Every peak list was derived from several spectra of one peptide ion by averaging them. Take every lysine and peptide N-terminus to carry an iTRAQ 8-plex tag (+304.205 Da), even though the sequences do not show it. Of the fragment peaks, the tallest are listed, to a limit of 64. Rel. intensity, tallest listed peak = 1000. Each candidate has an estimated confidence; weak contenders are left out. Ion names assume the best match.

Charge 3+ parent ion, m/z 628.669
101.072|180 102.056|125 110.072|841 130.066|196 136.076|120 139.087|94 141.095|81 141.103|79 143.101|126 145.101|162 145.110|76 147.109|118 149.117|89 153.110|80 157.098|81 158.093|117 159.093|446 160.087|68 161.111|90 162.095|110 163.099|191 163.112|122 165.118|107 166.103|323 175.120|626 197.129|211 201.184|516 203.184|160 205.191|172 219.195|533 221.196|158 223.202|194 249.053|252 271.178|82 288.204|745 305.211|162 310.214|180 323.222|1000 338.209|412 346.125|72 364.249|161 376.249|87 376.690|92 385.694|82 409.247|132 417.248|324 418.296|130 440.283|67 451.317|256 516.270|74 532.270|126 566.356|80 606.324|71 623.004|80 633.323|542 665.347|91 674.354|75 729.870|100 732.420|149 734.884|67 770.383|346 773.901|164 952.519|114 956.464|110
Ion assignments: 110.072 is H immonium, 288.204 is y2, 175.120 is y1, 633.323 is y5, 159.093 is W immonium, 770.383 is y6, 417.248 is y3, 101.072 is Q immonium, 305.211 is tag ion, 532.270 is y4, 102.056 is E immonium, 158.093 is y1-NH3, 956.464 is y7, 376.690 is y6-H2O^2+, 271.178 is y2-NH3, 385.694 is y6^2+, 346.125 is internal TDE, 734.884 is y12^2+
Interpretation: Q(pyro)LIAQSWHTDEIR [secure]
PTMs: cyclisation to pyroglutamate on Q1
Calculated monoisotopic mass: 1882.9844 Da
From protein: Phosphoenolpyruvate carboxylase (ppc, P00864)
Protein positions: 180-192
Taxon: Escherichia coli

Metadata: The biological source of the sample is Escherichia coli. Fragmented using HCD.